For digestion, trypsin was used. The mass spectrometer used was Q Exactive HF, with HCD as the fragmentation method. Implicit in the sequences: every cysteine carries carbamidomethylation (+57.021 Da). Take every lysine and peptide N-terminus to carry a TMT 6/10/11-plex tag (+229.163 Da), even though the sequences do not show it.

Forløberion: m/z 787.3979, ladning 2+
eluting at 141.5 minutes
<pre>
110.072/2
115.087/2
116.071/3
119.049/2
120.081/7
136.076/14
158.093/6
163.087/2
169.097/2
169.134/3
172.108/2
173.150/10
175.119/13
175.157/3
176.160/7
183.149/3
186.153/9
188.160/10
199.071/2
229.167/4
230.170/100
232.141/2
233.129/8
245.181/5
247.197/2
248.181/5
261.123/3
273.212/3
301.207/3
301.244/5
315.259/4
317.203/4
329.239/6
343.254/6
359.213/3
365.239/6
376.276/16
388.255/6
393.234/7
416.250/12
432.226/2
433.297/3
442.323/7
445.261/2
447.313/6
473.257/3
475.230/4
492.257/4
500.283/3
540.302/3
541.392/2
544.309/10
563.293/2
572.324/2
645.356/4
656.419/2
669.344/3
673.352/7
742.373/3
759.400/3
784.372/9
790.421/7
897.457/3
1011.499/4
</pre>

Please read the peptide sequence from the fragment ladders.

Given a precursor m/z of 787.3979 and a charge of 2+, the neutral mass equals 1572.781 Da.

The y ladder begins at 19.018 (water plus a proton) and is read from the C-terminus:
y1 175.119: +156.101 = R
y2 232.141: +57.022 = G
y4 492.257: +260.116 = a gap that fits L/I + M(+15.99), or P + Y (order open)
y5 563.293: +71.036 = A
y7 790.421: +227.128 = a gap that fits A + R, or L/I + N, or Q + V (order open)
Intact peptide (MH+) less the final y ion: 783.37 = residues not identified by this step

b ladder (N-terminus first), start = proton (1.007):
b1 393.234: +392.227 = Y with the terminal +229.16
b2 540.302: +147.068 = F
b3 669.344: +129.042 = E
b4 784.372: +115.028 = D
b5 897.457: +113.085 = L/I
b6 1011.499: +114.042 = N

So far the sequence reads YFEDLNA{260.116}GR, with masses in place of the unread parts. Any L could be I.

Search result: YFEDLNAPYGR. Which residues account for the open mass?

Gap 260.116 -> PY (260.116)
Total: 1572.778 Da calculated, 1572.781 Da from the precursor.

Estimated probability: 0.99
Explained peaks: 230.170 = whole tag; 136.076 = immonium Y; 175.119 = y1; 784.372 = b4; 393.234 = b1; 790.421 = y7; 120.081 = immonium F; 158.093 = y1-NH3; 365.239 = a1; 475.230 = y4-NH3; 492.257 = y4; 1011.499 = b6; 540.302 = b2; 669.344 = b3; 897.457 = b5; 232.141 = y2; 563.293 = y5